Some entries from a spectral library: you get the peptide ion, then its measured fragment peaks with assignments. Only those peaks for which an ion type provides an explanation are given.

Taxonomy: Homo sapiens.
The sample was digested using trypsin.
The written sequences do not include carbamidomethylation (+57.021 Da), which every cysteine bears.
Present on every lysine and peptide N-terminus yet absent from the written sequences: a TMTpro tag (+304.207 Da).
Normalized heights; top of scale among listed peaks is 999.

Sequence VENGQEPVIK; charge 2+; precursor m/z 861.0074
169.134  76 internal PV-CO
186.087  35 internal GQ
197.128  90 internal PV
300.130  37 internal NGQ
305.214  437 cleaved tag
310.212  32 internal PVI
376.288  406 a1
404.283  706 b1
429.173  45 internal ENGQ
451.320  999 y1
505.330  62 a2
533.326  340 b2
564.404  508 y2
619.374  44 a3
647.368  241 b3
663.473  55 y3
704.390  179 b4
760.525  919 y4
804.453  133 a5
815.422  37 b5-NH3
832.448  374 b5
871.557  91 y5-H2O
889.568  96 y5
933.497  134 a6
943.479  35 b6-H2O
944.462  79 b6-NH3
961.492  612 b6
1058.544  82 b7
1074.650  77 y7
1129.618  71 a8
1140.588  38 b8-NH3
1157.612  203 b8
1188.693  36 y8
1270.697  102 b9
1317.736  43 y9
Estimated probability: 0.99

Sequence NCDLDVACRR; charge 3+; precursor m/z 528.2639
112.087  215 imm(R-NH3)
143.118  50 internal VA-CO
157.108  35 y1-H2O
171.112  34 internal VA
175.119  607 y1
201.123  43 internal DL-CO
229.118  57 internal DL
232.075  38 internal AC
276.065  81 internal CD
305.214  58 cleaved tag
314.194  40 y2-NH3
419.258  226 b1
474.224  157 y3-NH3
487.245  52 internal VACR
491.251  32 y3
504.176  37 internal CDLD
545.261  388 y4-NH3
562.289  45 y4
579.288  64 b2
644.330  284 y5-NH3
661.356  999 y5
694.315  351 b3
759.357  207 y6-NH3
872.441  76 y7-NH3
889.468  388 y7
922.426  120 b5
987.467  46 y8-NH3
1147.498  53 y9-NH3
1164.524  42 y9
Estimated probability: 0.99